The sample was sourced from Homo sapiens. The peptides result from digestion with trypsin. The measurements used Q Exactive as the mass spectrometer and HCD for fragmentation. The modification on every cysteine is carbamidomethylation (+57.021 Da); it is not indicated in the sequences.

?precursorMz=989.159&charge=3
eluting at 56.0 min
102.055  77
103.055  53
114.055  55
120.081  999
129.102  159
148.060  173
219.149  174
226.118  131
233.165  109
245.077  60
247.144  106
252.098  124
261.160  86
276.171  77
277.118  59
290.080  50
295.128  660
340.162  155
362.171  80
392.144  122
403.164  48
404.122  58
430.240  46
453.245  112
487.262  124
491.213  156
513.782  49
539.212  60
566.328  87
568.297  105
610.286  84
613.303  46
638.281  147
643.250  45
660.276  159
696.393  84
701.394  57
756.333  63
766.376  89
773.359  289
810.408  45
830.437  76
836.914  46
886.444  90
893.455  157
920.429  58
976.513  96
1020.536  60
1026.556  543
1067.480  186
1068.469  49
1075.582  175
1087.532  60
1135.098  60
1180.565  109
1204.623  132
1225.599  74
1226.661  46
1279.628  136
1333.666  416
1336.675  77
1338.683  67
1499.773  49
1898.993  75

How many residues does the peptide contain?
It has 24 residues.

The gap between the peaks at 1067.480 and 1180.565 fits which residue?
The gap comes to 113.085. The residue that fits is leucine or isoleucine (L/I), residue mass 113.084.

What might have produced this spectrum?
VFDEFKPLVEEPQNLIKQNCELFE [high]

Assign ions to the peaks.
immonium E = 102.06, immonium F = 120.08, y1 = 148.06, a2 = 219.15, int(PQ) = 226.12, int(LF-CO) = 233.17, int(DE) = 245.08, b2 = 247.14, int(LF) = 261.16, int(FK) = 276.17, y2-H2O = 277.12, int(CE) = 290.08, y2 = 295.13, int(PQN) = 340.16, b3 = 362.17, int(FDE) = 392.14, int(CEL) = 403.16, int(NCE) = 404.12, int(PQNL) = 453.25, b4 = 491.21, int(FDEF) = 539.21, int(PQNLI) = 566.33, int(PLVEE) = 568.30, a5 = 610.29, b5 = 638.28, b6 = 766.38, b14²⁺ = 836.91, b15²⁺ = 893.46, b8 = 976.51, y8 = 1067.48, b9 = 1075.58, b19²⁺ = 1135.10, y9 = 1180.57, b10 = 1204.62, b21²⁺ = 1279.63, b11 = 1333.67, b16 = 1898.99

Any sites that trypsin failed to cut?
Cleavage did not occur after K17; the total is 1.

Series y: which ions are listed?
y1, y2, y8 and y9.